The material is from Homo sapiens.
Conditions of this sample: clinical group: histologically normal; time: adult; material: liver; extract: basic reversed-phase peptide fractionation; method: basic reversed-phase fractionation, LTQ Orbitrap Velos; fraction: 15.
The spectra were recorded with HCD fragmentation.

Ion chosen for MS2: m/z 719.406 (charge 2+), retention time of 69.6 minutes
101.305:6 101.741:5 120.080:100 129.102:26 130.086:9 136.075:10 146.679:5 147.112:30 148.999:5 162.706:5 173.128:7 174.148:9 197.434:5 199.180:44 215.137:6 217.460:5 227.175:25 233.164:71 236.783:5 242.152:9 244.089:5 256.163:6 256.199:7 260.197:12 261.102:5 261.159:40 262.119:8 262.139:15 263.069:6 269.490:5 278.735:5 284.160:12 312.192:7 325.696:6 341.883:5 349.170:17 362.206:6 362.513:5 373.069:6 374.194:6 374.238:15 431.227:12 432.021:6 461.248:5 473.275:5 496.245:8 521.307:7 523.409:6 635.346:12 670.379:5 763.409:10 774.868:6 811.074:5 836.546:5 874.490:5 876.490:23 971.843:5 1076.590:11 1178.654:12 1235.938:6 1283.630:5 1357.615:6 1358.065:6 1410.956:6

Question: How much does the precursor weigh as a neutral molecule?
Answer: With 1.00728 as the proton mass, (m/z − 1.00728) × 2 = 1436.797 Da.

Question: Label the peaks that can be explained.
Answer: y1 +K at 147.112, y2 +L at 260.197, y3 +N at 374.238, y4 +F at 521.307, y5 +N at 635.346, y6 +Q at 763.409, y7 +L at 876.490, b2 +FL at 261.159, b3 +T at 362.206, y1-H2O at 129.102, y1-NH3 at 130.086, b4-H2O at 431.227, a2 at 233.164, internal IL-CO at 199.180, internal LT at 215.137, internal IL at 227.175, internal NF at 262.119, immonium F at 120.080

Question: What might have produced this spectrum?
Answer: FLTSILQNFNLK (prob. 99%)

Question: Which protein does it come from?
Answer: Cytochrome P450 2C9 (CYP2C9, P11712), residues 448 to 459.